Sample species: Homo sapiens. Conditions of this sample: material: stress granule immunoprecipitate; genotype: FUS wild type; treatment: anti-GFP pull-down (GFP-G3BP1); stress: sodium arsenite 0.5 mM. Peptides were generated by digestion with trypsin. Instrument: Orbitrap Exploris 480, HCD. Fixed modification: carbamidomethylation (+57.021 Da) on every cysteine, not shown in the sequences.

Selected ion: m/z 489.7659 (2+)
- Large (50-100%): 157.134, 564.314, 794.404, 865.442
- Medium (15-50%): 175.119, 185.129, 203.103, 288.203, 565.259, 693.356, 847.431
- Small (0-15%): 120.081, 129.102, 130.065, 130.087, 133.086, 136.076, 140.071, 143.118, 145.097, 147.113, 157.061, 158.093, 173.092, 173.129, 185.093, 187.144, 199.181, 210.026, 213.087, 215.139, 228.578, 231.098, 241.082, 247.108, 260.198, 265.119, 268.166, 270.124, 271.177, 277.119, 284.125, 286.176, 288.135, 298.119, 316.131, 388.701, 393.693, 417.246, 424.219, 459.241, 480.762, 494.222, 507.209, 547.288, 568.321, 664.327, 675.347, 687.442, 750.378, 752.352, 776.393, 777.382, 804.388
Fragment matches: 175.119 = y1 +R | 288.203 = y2 +L | 417.246 = y3 +E | 564.314 = y4 +F | 693.356 = y5 +E | 794.404 = y6 +T | 865.442 = y7 +A | 185.129 = b2 +LA | 286.176 = b3 +T | 158.093 = y1-NH3 | 271.177 = y2-NH3 | 547.288 = y4-NH3 | 675.347 = y5-H2O | 776.393 = y6-H2O | 777.382 = y6-NH3 | 388.701 = y6-H2O++ | 847.431 = y7-H2O | 424.219 = y7-H2O++ | 268.166 = b3-H2O | 157.134 = a2 | 480.762 = parent-H2O++ | 145.097 = AT-CO internal | 173.092 = AT internal | 203.103 = TE-CO internal | 213.087 = TE-H2O internal | 231.098 = TE internal | 277.119 = EF internal | 507.209 = TEFE internal | 120.081 = imm. F
Suggested sequence: LATEFELR
Match confidence: high
Elemental formula: C44H71N11O14 | Calculated mass: 977.5182 Da | Share of listed intensity explained: 80% | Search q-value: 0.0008 | Source protein: CCR4-NOT transcription complex subunit 1 (CNOT1, A5YKK6) | Residues: 1523-1530 | Organism: Homo sapiens | Order not fixed by the main ion series: none